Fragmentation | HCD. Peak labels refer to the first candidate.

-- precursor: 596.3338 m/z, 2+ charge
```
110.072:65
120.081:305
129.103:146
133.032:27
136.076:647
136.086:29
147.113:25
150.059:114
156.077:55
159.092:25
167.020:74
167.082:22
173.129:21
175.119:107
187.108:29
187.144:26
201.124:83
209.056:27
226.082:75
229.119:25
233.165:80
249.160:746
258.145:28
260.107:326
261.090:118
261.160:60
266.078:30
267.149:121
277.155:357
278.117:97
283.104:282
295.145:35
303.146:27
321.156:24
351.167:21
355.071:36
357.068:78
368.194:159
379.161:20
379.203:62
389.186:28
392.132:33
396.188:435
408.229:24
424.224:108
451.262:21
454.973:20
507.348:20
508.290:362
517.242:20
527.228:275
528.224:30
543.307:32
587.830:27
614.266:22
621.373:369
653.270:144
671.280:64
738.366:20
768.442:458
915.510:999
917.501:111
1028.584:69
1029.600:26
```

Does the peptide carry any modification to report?
No, none.

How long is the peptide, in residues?
It contains 9 residues.

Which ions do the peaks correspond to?
y(7) 915.510 | a(2) 249.160 | immonium Y 136.076 | y(6) 768.442 | y(5) 621.373 | y(4) 508.290 | b(2) 277.155 | immonium F 120.081 | int(FF-CO) 267.149 | b(3) 424.224 | y(1) 175.119 | int(LF-CO) 233.165 | int(LF) 261.160 | int(FF) 295.145 | int(LFF) 408.229 | y(2)-NH3 321.156

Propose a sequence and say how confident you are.
YLFFLGLYR, 0.99